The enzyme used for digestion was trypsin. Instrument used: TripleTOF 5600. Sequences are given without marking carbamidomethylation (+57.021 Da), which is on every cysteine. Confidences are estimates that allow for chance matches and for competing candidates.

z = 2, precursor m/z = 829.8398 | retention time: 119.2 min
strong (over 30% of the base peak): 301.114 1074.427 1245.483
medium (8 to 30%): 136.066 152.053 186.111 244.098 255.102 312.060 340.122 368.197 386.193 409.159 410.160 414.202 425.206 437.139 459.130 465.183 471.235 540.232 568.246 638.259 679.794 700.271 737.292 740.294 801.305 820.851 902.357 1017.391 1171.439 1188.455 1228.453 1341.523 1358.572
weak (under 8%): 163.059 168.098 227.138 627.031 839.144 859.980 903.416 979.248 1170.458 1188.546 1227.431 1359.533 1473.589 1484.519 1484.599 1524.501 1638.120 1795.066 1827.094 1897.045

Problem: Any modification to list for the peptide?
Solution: No, none.

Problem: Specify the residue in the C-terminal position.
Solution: The residue is arginine (R).

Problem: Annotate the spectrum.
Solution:
m/z 1245.483: y11
m/z 1074.427: y9
m/z 301.114: b4
m/z 700.271: y5
m/z 1228.453: y11-NH3
m/z 540.232: y4
m/z 902.357: y7
m/z 1188.455: y10
m/z 414.202: b5
m/z 801.305: y6
m/z 425.206: y3
m/z 1017.391: y8
m/z 568.246: b7-NH3
m/z 679.794: y12^2
m/z 1171.439: y10-NH3
m/z 1358.572: y12
m/z 737.292: y13^2
m/z 740.294: b9-NH3
m/z 1341.523: y12-NH3
m/z 1473.589: y13
m/z 1170.458: y10-H2O

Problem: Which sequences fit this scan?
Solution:
  GGADLGNGDTTCDSYR | 0.99

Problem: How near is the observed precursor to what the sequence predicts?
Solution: Computed m/z 829.8392, giving +0.7 ppm error.

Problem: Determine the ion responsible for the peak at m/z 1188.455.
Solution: The annotation at m/z 1188.455 is y10, which stands for the last 10 residues (NGDTTCDSYR), charge 1+.

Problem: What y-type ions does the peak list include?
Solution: y3, y4, y5, y6, y7, y8, y9, y10, y11, y12 and y13.